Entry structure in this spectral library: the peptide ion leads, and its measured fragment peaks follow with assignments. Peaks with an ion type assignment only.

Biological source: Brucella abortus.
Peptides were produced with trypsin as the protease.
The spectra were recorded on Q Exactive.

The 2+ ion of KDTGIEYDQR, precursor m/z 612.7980
303.178 100% "y2"
1096.494 57% "y9"
981.466 54% "y8"
710.311 28% "y5"
244.129 17% "b2"
922.420 16% "b8"
581.272 15% "y4"
226.118 15% "b2-18"
227.102 10% "b2-17"
175.119 10% "y1"
823.398 8% "y6"
604.287 7% "prec-17^2+"
487.288 6% "a5"
603.792 6% "prec-18^2+"
1078.476 5% "y9-18"
345.177 5% "b3"
904.407 5% "b8-18"
515.283 5% "b5"
644.331 3% "b6"
963.454 3% "y8-18"
Conf.: very strong, 99%

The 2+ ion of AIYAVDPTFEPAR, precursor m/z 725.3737
817.423 100% "y7"
932.448 32% "y8"
136.077 32% "imm. Y"
348.193 22% "b3"
235.109 16% "internal-YA"
1031.519 16% "y9"
157.134 16% "a2"
1102.559 14% "y10"
185.129 13% "b2"
419.230 11% "b4"
343.208 10% "y3"
1265.615 9% "y11"
207.114 9% "internal-YA-28"
175.120 8% "y1"
449.204 5% "internal-YAVD"
409.215 5% "y7^2+"
326.184 4% "y3-17"
334.176 4% "internal-YAV"
799.411 4% "y7-18"
720.368 3% "y6"
120.081 2% "imm. F"
915.417 2% "y8-17"
800.397 1% "y7-17"
391.233 1% "a4"
286.140 1% "internal-AVD"
472.253 1% "y4"
475.218 1% "internal-PTFE"
Conf.: very strong, 99%